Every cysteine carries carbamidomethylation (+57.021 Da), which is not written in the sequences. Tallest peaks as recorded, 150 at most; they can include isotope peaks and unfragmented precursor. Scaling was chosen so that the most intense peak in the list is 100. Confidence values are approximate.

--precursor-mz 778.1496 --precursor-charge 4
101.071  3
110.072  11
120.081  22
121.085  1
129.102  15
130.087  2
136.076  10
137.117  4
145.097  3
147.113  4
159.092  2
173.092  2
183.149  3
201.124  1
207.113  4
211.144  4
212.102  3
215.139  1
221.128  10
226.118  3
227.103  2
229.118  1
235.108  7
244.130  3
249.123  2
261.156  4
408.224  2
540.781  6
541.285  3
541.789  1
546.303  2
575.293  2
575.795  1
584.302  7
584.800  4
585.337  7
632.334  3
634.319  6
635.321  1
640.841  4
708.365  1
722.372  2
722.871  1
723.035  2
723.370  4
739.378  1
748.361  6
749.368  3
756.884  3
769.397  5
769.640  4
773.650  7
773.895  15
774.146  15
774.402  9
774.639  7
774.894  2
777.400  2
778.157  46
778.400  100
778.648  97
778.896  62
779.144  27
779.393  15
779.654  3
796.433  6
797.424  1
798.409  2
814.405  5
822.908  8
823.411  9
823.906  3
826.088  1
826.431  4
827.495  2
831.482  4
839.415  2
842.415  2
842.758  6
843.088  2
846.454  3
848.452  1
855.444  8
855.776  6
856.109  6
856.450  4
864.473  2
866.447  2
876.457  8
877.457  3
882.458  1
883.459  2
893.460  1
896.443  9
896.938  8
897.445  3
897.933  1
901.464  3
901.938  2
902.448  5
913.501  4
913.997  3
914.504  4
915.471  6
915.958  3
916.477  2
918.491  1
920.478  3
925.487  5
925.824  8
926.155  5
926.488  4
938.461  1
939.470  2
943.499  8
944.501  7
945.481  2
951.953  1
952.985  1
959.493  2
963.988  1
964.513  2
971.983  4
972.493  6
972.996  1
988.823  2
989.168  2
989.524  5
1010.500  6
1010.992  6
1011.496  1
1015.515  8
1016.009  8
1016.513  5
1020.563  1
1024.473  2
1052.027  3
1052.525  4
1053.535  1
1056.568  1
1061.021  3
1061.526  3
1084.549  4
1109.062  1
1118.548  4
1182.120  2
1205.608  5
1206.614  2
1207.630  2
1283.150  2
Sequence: RVSIEPNFHSLYSNFLDTLKNPEFNK, probability 99%
Formula: C142H213N37O42
Calculated monoisotopic mass: 3108.5669 Da
Precursor neutral mass: 3108.569 Da
Fragment assignments: imm. H (110.072), b2-NH3 2+ (120.081), y1-H2O (129.102), y1-NH3 (130.087), imm. Y (136.076), y1 (147.113), SI internal (201.124), PN internal (212.102), TL internal (215.139), EP internal (227.103), LD internal (229.118), y2-NH3 (244.130), y2 (261.156), y3 (408.224), b9 2+ (540.781), b9 2+ M+1 (541.285), b9 2+ M+2 (541.789), b10-H2O 2+ (575.293), b10-H2O 2+ M+1 (575.795), b10 2+ (584.302), b10 2+ M+1 (584.800), b5 (585.337), b11-NH3 2+ (632.334), y5 (634.319), y5 M+1 (635.321), b11 2+ (640.841), b12 2+ (722.372), b12 2+ M+1 (722.871), y18 3+ (723.035), y6 (748.361), y6 M+1 (749.368), b13-H2O 2+ (756.884), precursor-H2O 4+ (773.650), precursor-NH3 4+ (773.895), precursor-NH3 4+ M+1 (774.146), precursor-NH3 4+ M+2 (774.402), b7 (796.433), b14-NH3 2+ (814.405), b14 2+ (822.908), b14 2+ M+1 (823.411), b14 2+ M+2 (823.906), b21 3+ (826.088), y21 3+ (842.415), y7 (876.457), y7 M+1 (877.457), b15 2+ (896.443), b15 2+ M+1 (896.938), b15 2+ M+2 (897.445), b23 3+ (901.464), b8-H2O (925.487), b8-H2O M+1 (926.488), b8 (943.499), b8 M+1 (944.501), b16 2+ (952.985), b17 2+ (1010.500), y17 2+ (1015.515), y17 2+ M+1 (1016.009), y17 2+ M+2 (1016.513), b18-H2O 2+ (1052.027), b18-H2O 2+ M+1 (1052.525), b18 2+ (1061.021), b18 2+ M+1 (1061.526), b19-NH3 2+ (1109.062), y10 (1205.608), y10 M+1 (1206.614)

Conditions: The sample was taken from Homo sapiens. The sample: strain: Jurkat; extract: K-GG peptide immunoprecipitation; method: SILAC triple labelling (light/medium/heavy), basic reversed-phase fractionation; fraction: basic reversed-phase fraction 4. For digestion, trypsin was used. How were the ions fragmented? By HCD.